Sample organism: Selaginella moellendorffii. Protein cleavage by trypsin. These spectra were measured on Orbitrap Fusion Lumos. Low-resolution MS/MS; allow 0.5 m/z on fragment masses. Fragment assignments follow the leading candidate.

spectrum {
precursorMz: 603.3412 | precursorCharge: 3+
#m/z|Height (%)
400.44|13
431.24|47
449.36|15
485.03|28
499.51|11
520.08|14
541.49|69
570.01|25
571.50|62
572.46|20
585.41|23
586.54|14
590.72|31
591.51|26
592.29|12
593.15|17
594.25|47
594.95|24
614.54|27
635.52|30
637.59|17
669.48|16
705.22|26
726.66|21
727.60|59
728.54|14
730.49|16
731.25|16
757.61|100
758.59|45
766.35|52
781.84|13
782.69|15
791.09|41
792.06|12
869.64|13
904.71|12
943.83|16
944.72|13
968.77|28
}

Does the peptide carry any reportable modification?
The answer is no.

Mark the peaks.
400.44 = y3+; 499.51 = y4+; 614.54 = y5+; 727.60 = y6+; 730.49 = y13++; 766.35 = y14++; 869.64 = b8+; 968.77 = b9+; 485.03 = b9++; 541.49 = b10++; 705.22 = b13++; 728.54 = y6+ M+1

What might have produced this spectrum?
NYAPNPVLVIIDVQPR (secure, 99%)